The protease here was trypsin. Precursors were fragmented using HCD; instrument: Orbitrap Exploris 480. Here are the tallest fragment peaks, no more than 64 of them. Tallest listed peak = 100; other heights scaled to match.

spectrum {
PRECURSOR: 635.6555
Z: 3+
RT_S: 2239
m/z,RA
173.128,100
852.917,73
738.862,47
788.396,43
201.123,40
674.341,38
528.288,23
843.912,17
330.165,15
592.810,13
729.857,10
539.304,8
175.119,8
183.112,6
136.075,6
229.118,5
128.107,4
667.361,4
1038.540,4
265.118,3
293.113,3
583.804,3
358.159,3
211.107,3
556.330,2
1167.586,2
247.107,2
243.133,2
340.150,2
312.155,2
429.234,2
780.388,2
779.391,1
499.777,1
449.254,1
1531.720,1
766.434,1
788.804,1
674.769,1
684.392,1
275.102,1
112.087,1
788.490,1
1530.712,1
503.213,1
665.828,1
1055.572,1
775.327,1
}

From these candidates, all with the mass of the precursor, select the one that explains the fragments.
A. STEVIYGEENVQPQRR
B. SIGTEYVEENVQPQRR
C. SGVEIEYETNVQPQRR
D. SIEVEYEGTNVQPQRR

D, namely SIEVEYEGTNVQPQRR.

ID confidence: 99%
Fragment ions:
- 175.12: y1
- 556.33: y4
- 684.39: y5
- 449.25: y7(2+)
- 499.78: y8(2+)
- 1055.57: y9
- 528.29: y9(2+)
- 592.81: y10(2+)
- 674.34: y11(2+)
- 738.86: y12(2+)
- 788.40: y13(2+)
- 852.92: y14(2+)
- 201.12: b2
- 330.17: b3
- 429.23: b4
- 539.30: y4-17
- 667.36: y5-17
- 766.43: y6-17
- 1038.54: y9-17
- 1167.59: y10-17
- 583.80: y10-18(2+)
- 665.83: y11-17(2+)
- 729.86: y12-18(2+)
- 779.39: y13-18(2+)
- 843.91: y14-18(2+)
- 183.11: b2-18
- 312.16: b3-18
- 173.13: a2
- 211.11: int(EV-18)
- 229.12: int(EV)
- 243.13: int(IE)
- 265.12: int(EY-28)
- 275.10: int(EY-18)
- 293.11: int(EY)
- 340.15: int(EVE-18)
- 358.16: int(EVE)
- 112.09: imm(R-17)
- 136.08: imm(Y)